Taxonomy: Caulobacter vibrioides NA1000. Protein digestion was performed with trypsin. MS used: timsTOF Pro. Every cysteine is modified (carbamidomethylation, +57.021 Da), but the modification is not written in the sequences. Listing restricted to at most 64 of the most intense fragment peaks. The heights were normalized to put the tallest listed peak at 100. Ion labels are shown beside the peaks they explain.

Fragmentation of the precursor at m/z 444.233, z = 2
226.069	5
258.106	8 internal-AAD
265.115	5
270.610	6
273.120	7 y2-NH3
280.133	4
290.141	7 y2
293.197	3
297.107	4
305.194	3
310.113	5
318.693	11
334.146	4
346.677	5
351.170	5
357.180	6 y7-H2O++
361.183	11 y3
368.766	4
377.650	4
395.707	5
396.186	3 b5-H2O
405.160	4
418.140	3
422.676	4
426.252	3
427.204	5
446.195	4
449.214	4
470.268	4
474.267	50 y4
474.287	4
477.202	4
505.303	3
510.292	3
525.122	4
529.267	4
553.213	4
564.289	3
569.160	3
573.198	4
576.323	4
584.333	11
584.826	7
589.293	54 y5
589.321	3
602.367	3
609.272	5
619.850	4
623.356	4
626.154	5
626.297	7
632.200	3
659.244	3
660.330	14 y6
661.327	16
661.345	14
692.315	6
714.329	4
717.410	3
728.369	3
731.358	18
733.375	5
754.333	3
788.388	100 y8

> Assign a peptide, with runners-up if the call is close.
VGAADLADR
ID confidence: 99%
Other contenders: none close

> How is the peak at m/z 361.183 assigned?
The signal at m/z 361.183 is annotated y3: the last 3 residues (ADR), charge 1+.

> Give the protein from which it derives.
FepC-type transporter protein (CCNA_01251, A0A0H3C7H8), residues 122 to 130.

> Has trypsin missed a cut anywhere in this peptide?
Zero.